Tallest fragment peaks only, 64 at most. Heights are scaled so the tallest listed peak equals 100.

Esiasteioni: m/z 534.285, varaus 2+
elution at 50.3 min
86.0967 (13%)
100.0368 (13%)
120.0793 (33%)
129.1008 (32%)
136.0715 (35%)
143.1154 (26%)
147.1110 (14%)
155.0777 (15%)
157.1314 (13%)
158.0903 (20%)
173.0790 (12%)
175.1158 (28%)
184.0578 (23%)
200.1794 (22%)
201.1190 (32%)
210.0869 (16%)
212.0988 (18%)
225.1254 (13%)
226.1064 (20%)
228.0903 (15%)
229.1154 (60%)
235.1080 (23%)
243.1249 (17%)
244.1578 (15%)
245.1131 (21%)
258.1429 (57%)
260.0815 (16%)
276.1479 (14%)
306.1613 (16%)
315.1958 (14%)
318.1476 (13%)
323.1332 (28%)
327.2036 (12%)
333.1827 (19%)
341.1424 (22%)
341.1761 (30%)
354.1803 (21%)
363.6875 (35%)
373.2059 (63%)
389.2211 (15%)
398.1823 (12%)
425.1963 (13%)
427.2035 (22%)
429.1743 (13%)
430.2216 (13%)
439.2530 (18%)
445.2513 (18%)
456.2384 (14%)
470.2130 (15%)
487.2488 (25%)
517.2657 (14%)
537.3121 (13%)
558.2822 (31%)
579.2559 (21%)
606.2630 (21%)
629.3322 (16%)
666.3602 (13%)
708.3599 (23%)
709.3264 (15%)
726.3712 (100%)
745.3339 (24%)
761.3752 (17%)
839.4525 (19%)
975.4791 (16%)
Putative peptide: IDLPAANPEK, 0.99
Modifications: none | Chemical formula: C47H78N12O16 | Theoretical neutral mass: 1066.5659 Da | Explained intensity: 44% | Bonds covered: 8 of 9 | From protein: Translation initiation factor IF-2 (infB, A0AAE9GK54) | Location: 472-481
Ions assigned: 86.0967 immonium L/I; 129.1008 y1-H2O; 147.1110 y1; 201.1190 a2; 229.1154 b2; 258.1429 y2-H2O; 276.1479 y2; 306.1613 y6-H2O²⁺; 323.1332 int(NPE-H2O); 341.1424 int(NPE); 363.6875 y7²⁺; 373.2059 y3; 439.2530 b4; 470.2130 y4-NH3; 487.2488 y4; 558.2822 y5; 629.3322 y6; 708.3599 y7-H2O; 726.3712 y7; 839.4525 y8

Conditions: Sample details: organism: Leptospira biflexa; strain: serovar Patoc strain Patoc 1 (Paris); fraction: gel section 5. Protease for the digest: trypsin. Spectra were acquired on Q Exactive.